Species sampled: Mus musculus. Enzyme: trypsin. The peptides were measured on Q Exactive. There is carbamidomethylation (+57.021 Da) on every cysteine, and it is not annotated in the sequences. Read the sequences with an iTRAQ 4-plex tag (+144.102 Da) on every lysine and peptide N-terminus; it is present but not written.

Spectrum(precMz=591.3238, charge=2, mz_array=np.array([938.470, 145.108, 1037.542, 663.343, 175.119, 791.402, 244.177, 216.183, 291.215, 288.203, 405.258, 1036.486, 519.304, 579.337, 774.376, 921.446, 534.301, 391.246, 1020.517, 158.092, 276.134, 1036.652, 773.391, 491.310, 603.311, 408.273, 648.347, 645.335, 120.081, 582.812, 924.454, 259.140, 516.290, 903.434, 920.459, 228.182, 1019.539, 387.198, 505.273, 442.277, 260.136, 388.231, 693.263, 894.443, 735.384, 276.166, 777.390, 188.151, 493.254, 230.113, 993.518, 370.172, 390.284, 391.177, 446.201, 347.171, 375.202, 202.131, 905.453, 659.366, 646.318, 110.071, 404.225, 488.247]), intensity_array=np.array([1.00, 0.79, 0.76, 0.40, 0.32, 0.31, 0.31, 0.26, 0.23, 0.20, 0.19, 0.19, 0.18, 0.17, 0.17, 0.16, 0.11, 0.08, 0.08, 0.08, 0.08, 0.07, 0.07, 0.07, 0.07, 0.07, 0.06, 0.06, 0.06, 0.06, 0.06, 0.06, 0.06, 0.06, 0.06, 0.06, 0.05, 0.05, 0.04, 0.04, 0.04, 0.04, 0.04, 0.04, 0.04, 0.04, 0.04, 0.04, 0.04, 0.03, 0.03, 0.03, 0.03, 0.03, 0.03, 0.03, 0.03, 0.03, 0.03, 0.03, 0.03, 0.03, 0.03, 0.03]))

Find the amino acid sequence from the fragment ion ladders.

With a charge of 2+, the precursor at m/z 591.3238 amounts to 1180.633 Da as a neutral molecule.

In the y series, reading runs from the C-terminus and begins at water plus a proton (19.018):
y1 291.215: +272.197 = K(+144.10)
y2 405.258: +114.043 = N
y3 534.301: +129.043 = E
y4 663.343: +129.042 = E
y5 791.402: +128.059 = Q
y6 938.470: +147.068 = F
The whole peptide (MH+) lies 243.17 above the last y ion, matching V with the terminal +144.10

Beginning at a proton (1.007), read the b ions from the N-terminus:
b1 244.177: +243.170 = V with the terminal +144.10
b2 391.246: +147.069 = F
b3 519.304: +128.058 = Q
b4 648.347: +129.043 = E
b5 777.390: +129.043 = E
Subtracting water and the last b ion from MH+: 386.24 = a gap that could be K(+144.10) + N

The spectrum is assigned to VFQEENK, calculated mass 1180.633 Da.

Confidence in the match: probable, 95%
Marked peaks: y1 = 291.215, y2 = 405.258, y3 = 534.301, y4 = 663.343, y5 = 791.402, y6 = 938.470, b1 = 244.177, b2 = 391.246, b3 = 519.304, b4 = 648.347, b5 = 777.390, y2-NH3 = 388.231, y3-H2O = 516.290, y4-H2O = 645.335, y4-NH3 = 646.318, y5-H2O = 773.391, y5-NH3 = 774.376, y5-H2O++ = 387.198, y6-H2O = 920.459, y6-NH3 = 921.446, a1 = 216.183, a3 = 491.310, prec-NH3++ = 582.812, internal-FQ = 276.134, F immonium = 120.081, intact tag = 145.108